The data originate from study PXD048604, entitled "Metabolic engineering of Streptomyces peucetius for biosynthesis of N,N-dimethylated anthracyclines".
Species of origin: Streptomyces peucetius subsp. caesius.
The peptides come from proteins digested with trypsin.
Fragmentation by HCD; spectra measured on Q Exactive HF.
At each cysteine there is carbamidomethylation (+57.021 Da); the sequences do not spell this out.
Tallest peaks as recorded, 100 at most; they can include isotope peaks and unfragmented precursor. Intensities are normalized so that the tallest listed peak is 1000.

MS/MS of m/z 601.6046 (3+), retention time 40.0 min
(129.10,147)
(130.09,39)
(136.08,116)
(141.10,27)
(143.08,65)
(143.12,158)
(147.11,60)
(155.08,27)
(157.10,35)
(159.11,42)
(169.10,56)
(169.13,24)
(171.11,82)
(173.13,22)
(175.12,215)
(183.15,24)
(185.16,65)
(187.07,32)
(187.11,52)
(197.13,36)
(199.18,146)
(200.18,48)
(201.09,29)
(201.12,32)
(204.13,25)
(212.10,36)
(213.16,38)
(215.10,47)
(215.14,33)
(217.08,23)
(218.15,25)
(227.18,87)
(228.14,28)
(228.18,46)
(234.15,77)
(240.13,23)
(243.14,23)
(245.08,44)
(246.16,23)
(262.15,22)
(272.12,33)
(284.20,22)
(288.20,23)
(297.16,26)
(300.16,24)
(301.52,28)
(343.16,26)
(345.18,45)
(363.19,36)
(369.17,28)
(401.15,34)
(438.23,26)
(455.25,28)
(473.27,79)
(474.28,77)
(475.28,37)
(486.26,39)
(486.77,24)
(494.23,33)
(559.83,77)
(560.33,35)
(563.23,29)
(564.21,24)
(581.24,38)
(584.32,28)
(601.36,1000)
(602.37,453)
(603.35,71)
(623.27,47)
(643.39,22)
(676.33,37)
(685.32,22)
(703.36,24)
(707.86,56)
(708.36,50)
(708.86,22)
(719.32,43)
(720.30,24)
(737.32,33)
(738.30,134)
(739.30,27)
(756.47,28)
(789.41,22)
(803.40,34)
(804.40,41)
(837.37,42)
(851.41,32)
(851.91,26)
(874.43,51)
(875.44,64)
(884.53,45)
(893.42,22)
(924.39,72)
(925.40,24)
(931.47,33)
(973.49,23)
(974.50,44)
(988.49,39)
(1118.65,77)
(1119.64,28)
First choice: QTMGYVGAASVDEMESK
Probability: 99%
Mods: none; Error: +3.2 ppm; Backbone bonds with an ion: 10 of 16; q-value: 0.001; Order taken from the database: Q1-Y5, V6-G7
Peak labels:
mz,ion
129.10,y1-H2O
738.30,y6
136.08,Y immonium
234.15,y2
924.39,y8
147.11,y1
623.27,y5
345.18,y3-H2O
719.32,b7-H2O
837.37,y7
130.09,y1-NH3
581.24,b5
363.19,y3
212.10,b2-H2O
401.15,b4-NH3
494.23,y4
737.32,b7
563.23,b5-H2O
228.14,int. VGA
739.30,y6 M+1
720.30,b7-NH3
564.21,b5-NH3
925.40,y8 M+1